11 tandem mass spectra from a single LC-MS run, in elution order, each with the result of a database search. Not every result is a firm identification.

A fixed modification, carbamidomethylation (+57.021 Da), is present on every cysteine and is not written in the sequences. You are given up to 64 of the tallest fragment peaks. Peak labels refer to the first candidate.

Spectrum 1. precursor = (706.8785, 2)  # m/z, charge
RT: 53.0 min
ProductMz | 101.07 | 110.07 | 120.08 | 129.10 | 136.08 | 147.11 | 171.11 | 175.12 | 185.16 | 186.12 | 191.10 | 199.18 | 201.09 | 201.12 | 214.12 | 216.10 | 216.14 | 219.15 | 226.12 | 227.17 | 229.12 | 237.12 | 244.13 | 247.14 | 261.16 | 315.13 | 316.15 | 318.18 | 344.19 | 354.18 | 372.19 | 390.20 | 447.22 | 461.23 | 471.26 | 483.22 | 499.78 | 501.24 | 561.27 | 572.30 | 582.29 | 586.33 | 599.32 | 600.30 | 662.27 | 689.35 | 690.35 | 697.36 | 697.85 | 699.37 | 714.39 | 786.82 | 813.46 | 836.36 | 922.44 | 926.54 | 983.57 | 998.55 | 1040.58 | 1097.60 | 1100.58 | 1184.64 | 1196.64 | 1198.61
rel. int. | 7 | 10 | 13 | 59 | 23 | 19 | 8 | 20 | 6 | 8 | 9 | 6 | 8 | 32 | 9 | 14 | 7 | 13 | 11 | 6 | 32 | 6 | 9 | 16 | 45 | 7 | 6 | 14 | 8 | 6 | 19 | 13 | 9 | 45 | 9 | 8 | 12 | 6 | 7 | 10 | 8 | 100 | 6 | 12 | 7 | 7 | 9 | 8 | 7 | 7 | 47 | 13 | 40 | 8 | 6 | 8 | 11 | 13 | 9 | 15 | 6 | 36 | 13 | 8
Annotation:
175.12  y1 +R
586.33  y6
714.39  y7 +Q
813.46  y8 +V
926.54  y9 +L
983.57  y10 +G
1040.58  y11 +G
1097.60  y12 +G
1184.64  y13 +S
229.12  b2 +VE
316.15  b3 +S
600.30  b7
699.37  b8 +V
697.36  y7-NH3
582.29  b7-H2O
201.12  a2
572.30  a7
171.11  int GL
226.12  int QP
101.07  immonium Q
Peptide call: VESGGGLVQPGGSLR
Confidence: 0.99

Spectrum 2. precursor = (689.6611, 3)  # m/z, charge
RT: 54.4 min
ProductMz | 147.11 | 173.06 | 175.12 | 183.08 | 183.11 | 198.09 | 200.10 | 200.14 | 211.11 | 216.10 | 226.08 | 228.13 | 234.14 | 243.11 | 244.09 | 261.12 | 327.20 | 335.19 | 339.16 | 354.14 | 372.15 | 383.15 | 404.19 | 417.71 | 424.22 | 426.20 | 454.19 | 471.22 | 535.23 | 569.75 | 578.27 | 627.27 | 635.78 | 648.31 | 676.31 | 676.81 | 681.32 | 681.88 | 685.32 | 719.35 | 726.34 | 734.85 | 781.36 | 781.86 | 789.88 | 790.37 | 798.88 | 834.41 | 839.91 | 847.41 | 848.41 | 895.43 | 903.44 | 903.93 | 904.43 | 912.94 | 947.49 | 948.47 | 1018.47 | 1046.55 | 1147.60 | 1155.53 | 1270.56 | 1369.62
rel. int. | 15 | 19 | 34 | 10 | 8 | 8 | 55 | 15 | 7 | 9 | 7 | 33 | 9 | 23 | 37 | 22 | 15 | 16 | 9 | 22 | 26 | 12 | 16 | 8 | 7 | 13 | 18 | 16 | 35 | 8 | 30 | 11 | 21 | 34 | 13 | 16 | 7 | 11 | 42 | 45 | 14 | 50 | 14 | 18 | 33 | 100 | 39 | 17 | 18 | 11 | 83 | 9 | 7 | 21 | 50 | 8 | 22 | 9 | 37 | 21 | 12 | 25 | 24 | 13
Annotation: -
Peptide call: none found

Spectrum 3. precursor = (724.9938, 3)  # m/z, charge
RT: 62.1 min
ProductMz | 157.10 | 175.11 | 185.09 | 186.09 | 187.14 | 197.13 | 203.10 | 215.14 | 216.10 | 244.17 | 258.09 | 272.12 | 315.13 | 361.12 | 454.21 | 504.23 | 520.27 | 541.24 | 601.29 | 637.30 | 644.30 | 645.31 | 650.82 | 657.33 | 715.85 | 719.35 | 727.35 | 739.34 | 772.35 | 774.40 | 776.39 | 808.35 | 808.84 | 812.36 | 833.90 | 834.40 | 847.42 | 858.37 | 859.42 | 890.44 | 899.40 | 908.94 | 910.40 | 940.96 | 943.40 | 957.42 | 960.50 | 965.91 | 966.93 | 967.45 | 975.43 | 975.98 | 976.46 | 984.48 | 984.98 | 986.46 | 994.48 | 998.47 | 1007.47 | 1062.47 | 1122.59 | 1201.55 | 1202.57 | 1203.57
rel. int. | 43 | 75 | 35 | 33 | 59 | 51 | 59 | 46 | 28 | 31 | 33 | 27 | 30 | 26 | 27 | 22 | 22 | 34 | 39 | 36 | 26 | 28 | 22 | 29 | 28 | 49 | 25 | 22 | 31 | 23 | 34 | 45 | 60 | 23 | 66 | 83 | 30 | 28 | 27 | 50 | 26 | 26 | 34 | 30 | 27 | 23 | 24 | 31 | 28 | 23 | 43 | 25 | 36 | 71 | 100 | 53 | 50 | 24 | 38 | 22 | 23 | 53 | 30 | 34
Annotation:
808.84  y13 2+
858.37  y14 2+ +V
965.91  y16 2+ +NT
1201.55  b11
715.85  b13 2+ +KT
Peptide call: AGINTVEELCNKTSDDM(ox)MK selected as M+1
Confidence: 0.35
Alternative assignments: AGINTVEELCNKTSDDMM(ox)K selected as M+1 (0.25)
Positional isomers that this scan does not fully resolve.

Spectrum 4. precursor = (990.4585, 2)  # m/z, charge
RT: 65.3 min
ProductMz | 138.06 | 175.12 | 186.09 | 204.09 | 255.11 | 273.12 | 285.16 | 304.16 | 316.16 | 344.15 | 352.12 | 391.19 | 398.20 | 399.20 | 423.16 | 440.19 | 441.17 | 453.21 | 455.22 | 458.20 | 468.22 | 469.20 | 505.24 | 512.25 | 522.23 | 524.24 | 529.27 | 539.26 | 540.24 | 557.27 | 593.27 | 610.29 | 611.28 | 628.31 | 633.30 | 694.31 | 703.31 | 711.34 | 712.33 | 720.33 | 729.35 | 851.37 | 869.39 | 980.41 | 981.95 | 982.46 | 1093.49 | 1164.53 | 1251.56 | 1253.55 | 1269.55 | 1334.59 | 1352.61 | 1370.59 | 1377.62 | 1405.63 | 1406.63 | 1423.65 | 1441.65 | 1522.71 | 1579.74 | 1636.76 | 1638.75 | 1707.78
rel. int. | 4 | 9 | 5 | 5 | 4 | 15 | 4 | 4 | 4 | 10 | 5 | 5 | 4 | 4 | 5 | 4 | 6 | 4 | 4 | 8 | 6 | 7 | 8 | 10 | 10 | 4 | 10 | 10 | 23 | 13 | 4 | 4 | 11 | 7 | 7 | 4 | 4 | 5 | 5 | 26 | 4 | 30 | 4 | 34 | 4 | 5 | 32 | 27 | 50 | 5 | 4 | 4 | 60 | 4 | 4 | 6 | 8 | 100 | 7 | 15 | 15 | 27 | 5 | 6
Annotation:
175.12  y1 +R
304.16  y2 +Q(deam)
391.19  y3 +S
505.24  y4 +N
633.30  y5 +Q
720.33  y6 +S
851.37  y7 +M
980.41  y8 +E
1093.49  y9 +L
1164.53  y10 +A
1251.56  y11 +S
1352.61  y12 +T
1423.65  y13 +A
712.33  y13 2+
1522.71  y14 +V
1579.74  y15 +G
1636.76  y16 +G
273.12  b3 +ASN
344.15  b4 +A
458.20  b6 +GG
557.27  b7 +V
628.31  b8 +A
729.35  b9 +T
1405.63  y13-H2O
255.11  b3-H2O
440.19  b6-H2O
539.26  b7-H2O
540.24  b7-NH3
610.29  b8-H2O
611.28  b8-NH3
711.34  b9-H2O
316.16  a4
529.27  a7
981.95  parent-NH3 2+
186.09  int NA
285.16  int AGGV
1406.63  y13-H2O isotope
Peptide call: ASNAGGVATSALEMSQNSQ(deam)R
Confidence: 0.98

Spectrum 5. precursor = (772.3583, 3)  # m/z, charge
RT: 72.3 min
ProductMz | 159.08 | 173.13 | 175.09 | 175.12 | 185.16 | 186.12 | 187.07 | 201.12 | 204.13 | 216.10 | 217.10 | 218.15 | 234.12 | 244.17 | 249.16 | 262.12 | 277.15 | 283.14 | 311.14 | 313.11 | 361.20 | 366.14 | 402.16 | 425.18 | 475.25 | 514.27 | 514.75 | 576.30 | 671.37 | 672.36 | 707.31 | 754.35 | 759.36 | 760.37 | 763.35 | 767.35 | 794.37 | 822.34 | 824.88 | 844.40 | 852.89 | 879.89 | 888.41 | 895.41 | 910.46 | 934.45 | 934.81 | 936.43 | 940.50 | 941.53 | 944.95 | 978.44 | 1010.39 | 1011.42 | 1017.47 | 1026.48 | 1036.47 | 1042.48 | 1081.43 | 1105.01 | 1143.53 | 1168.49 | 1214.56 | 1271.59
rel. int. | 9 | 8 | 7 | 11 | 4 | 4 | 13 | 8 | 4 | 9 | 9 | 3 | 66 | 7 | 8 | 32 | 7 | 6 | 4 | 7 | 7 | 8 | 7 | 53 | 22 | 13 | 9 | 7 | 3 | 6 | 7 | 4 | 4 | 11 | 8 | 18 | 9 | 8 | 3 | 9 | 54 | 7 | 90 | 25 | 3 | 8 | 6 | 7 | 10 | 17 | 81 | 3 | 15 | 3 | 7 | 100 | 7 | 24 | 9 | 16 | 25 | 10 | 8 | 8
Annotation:
175.12  y1 +R
361.20  y2 +W
707.31  y6
822.34  y7 +D
1010.39  y9 +GM
1081.43  y10 +A
1168.49  y11 +S
514.27  b10-H2O 2+
672.36  b14-H2O 2+
Peptide call: KDEIGVKGAFTSAGMDGSSDWR selected as M+1
Confidence: 0.25
Alternative assignments: KDELGVKGAFTSAGMDGSSDWR selected as M+1 (0.25)
The sequence fits with Ile and with Leu.

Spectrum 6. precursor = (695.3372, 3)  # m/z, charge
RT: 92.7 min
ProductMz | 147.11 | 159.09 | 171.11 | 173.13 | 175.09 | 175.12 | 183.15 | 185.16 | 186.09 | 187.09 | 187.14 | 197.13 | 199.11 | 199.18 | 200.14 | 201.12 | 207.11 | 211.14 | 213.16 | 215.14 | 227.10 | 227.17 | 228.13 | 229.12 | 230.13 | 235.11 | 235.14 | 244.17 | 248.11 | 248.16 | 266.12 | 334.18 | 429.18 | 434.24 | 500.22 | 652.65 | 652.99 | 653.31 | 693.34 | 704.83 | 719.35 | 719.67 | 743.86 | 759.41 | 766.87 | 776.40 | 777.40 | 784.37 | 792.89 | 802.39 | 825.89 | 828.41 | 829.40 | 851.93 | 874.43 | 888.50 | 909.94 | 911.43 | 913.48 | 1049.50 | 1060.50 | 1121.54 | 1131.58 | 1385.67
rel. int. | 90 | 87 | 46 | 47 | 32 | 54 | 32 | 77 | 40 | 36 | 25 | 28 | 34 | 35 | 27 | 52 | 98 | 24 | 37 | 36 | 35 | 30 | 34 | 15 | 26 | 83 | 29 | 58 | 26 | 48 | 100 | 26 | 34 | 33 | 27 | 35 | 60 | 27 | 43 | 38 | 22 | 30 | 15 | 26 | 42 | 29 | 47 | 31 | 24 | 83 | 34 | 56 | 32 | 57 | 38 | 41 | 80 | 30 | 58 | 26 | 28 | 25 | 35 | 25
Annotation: -
Peptide call: unknown

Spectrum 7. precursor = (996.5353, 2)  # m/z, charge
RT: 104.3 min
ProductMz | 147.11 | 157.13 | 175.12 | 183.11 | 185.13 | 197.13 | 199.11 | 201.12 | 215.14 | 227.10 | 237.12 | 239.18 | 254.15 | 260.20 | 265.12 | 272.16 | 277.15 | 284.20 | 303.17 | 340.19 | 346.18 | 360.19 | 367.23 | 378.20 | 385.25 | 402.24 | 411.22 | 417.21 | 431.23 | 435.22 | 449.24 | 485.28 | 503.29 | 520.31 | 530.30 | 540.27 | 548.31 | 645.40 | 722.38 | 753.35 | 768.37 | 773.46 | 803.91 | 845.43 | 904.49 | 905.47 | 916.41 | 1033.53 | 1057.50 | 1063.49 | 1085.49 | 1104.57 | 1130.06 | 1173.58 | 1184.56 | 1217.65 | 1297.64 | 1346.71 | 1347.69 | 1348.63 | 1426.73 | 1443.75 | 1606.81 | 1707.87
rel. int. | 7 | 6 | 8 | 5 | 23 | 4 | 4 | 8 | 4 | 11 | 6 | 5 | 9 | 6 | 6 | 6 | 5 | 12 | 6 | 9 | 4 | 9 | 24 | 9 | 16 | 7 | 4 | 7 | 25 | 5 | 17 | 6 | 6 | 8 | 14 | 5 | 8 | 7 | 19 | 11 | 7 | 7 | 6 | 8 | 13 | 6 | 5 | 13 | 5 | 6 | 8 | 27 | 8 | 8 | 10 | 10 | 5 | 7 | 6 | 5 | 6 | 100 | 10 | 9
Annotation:
147.11  y1 +K
260.20  y2 +L
272.16  b3 +GIT
385.25  b4 +L
645.40  b6 +FL
254.15  b3-H2O
367.23  b4-H2O
Peptide call: GITLFLDVRCGNTGVQLK selected as M+1
Confidence: 0.45
Alternative assignments: GITLFLDVRCGN(deam)TGVQLK (0.30); GITLFLDVRCGNTGVQ(deam)LK (0.10)
A deamidated peptide is hard to tell from a heavier isotope of the unmodified one.

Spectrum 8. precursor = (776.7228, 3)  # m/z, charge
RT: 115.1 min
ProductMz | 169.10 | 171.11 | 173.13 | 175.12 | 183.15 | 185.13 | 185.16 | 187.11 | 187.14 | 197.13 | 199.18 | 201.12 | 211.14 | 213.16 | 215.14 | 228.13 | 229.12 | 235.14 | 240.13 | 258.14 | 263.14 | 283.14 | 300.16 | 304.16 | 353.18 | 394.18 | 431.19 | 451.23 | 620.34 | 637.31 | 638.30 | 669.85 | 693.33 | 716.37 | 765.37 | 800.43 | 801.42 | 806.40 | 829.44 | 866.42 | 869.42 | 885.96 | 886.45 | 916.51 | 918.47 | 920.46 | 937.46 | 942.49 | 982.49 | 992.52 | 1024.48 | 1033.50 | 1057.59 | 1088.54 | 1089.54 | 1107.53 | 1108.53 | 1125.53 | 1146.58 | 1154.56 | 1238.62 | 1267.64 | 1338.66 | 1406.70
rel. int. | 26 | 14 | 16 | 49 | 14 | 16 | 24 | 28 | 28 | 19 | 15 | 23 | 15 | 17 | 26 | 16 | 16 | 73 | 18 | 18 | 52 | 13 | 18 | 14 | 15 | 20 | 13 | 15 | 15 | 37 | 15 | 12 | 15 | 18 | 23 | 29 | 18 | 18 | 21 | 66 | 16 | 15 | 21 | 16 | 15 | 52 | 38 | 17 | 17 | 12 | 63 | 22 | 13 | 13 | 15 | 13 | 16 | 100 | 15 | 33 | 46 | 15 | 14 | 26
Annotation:
175.12  y1 +R
304.16  y2 +E
451.23  y3 +F
637.31  y4 +W
765.37  y5 +Q
866.42  y6 +T
937.46  y7 +A
1024.48  y8 +S
1125.53  y9 +T
1238.62  y10 +I
1406.70  y12 +PA
263.14  b2 +YV
394.18  b3 +M
693.33  b6 +IDA
806.40  b7 +L
920.46  b8 +N
1088.54  b10 +PA
1107.53  y9-H2O
235.14  a2
169.10  int PA
185.13  int AL
187.14  int IT-CO
197.13  int IT-H2O
201.12  int ID-CO
215.14  int IT
228.13  int LN
229.12  int ID
283.14  int NPA
300.16  int IDA
431.19  int MIDA
1089.54  b10 isotope
1108.53  y9-H2O isotope
Peptide call: YVMIDALNPAITSATQWFER selected as M+2
Confidence: 0.98

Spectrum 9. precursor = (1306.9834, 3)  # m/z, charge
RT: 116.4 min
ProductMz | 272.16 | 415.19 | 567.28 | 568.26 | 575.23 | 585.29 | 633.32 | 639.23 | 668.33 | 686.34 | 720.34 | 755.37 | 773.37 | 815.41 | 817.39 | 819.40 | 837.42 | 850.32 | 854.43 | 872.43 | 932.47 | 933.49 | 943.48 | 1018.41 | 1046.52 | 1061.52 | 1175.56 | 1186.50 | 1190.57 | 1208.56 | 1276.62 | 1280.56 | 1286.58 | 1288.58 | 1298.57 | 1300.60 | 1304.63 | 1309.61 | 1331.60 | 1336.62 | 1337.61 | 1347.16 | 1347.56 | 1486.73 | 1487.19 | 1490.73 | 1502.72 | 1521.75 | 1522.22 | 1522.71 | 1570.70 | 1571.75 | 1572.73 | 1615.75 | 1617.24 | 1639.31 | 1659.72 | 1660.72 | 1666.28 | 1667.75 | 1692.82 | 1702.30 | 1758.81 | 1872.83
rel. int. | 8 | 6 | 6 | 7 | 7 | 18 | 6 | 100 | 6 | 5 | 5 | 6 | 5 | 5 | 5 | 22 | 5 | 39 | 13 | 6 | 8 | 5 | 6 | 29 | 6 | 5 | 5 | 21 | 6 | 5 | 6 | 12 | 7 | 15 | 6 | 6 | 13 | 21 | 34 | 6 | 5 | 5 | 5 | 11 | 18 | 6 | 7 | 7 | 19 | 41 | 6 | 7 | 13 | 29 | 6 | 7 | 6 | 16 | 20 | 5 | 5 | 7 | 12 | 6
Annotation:
639.23  y6
850.32  y8 +PN
1018.41  y10 +PA
1186.50  y12 +PA
1659.72  y16
272.16  b3 +SAL
585.29  b6 +QNA
686.34  b7 +T
773.37  b8 +S
872.43  b9 +V
943.48  b10 +A
567.28  b6-H2O
568.26  b6-NH3
668.33  b7-H2O
755.37  b8-H2O
854.43  b9-H2O
415.19  int QNAT
1660.72  y16 isotope
Peptide call: SALQNATSVASTLLTTEAVVSTIKEDTPAPAPNP(ox)GMGMM selected as M+1
Confidence: 0.30
Alternative assignments: SALQNATSVASTLLTTEAVVSTIKEDTPAPAPNPGM(ox)GMM selected as M+1 (0.25); SALQNATSVASTLLTTEAVVSTIKEDTPAPAPNPGMGM(ox)M selected as M+1 (0.20); SALQNATSVASTLLTTEAVVSTIKEDTPAPAPNPGMGMM(ox) selected as M+1 (0.10)
Positional isomers that this scan does not fully resolve.

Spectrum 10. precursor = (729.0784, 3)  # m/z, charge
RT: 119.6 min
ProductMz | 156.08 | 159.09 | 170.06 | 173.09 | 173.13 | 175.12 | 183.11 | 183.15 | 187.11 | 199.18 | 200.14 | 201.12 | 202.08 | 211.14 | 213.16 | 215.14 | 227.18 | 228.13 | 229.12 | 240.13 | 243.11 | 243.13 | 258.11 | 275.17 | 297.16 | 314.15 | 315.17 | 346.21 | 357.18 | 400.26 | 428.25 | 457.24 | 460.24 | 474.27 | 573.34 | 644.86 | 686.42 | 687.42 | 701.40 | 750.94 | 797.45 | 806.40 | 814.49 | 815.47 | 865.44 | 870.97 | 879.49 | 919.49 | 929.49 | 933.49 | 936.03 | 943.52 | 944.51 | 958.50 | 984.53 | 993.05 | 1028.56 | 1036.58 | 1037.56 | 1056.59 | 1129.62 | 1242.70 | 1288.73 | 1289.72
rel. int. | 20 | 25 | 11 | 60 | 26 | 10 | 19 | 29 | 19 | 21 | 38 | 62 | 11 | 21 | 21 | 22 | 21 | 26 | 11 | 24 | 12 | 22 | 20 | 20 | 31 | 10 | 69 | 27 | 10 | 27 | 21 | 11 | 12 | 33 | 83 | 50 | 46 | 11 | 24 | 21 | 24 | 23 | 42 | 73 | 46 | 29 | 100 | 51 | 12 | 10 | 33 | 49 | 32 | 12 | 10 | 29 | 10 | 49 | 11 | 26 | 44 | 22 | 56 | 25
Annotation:
275.17  y3 +GAK
346.21  y4 +A
474.27  y5 +Q
573.34  y6 +V
750.94  y14 2+
815.47  y15 2+ +E
879.49  y16 2+ +Q
936.03  y17 2+ +I
993.05  y18 2+ +N
1036.58  y19 2+ +S
201.12  b2 +IS
315.17  b3 +N
428.25  b4 +I
200.14  y2-H2O
457.24  y5-NH3
933.49  y9-H2O
870.97  y16-NH3 2+
984.53  y18-NH3 2+
183.11  b2-H2O
297.16  b3-H2O
173.13  a2
400.26  a4
183.15  int LP-CO
199.18  int IL-CO
202.08  int SN
211.14  int LP
215.14  int EI-CO
227.18  int IL
228.13  int NI
243.13  int EI
258.11  int QE
Peptide call: ISNIQEILPLLEQVVQAGAK plus a sodium ion in place of a proton (+21.982 Da), site not determined
Confidence: 0.90

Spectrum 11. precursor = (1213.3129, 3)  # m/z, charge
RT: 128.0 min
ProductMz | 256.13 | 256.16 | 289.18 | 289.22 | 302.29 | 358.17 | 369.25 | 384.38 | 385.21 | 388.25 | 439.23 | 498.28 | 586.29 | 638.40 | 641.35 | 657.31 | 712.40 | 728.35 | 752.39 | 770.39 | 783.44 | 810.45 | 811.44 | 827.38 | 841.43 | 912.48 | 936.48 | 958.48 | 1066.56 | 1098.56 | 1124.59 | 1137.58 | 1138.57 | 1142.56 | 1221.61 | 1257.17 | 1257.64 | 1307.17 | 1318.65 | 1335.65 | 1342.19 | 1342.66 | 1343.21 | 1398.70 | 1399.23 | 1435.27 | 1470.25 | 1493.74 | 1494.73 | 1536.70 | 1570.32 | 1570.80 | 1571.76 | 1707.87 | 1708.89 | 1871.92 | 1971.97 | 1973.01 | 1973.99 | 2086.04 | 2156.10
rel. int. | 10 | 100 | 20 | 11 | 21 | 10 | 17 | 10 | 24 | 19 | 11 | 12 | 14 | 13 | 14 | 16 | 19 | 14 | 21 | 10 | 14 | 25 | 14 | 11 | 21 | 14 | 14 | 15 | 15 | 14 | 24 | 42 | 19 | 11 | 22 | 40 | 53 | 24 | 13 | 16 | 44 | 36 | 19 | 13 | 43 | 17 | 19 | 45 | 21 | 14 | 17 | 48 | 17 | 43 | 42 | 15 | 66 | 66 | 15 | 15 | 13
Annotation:
289.18  y3 +AAK
388.25  y4 +V
638.40  y6 +HI
810.45  y8 +GD
1066.56  y10 +QQ
1137.58  y11 +A
1494.73  y14 +EN(deam)L
1708.89  y16 +TI
1871.92  y17 +Y
936.48  y17 2+
1973.01  y18 +T
2086.04  y19 +I
1257.64  y25 2+
1307.17  y26 2+ +V
1399.23  y28 2+ +LA
1470.25  y30 2+ +AA
1570.80  y33 2+ +GGS
256.16  b3 +IAA
369.25  b4 +L
498.28  b5 +E
770.39  b9
841.43  b10 +A
752.39  b9-H2O
385.21  int AALE
Peptide call: IAALEGGSAALAVASGAAAITYTIEN(deam)LAQQGDHIVAAK
Confidence: 0.75

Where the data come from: Enzyme: trypsin.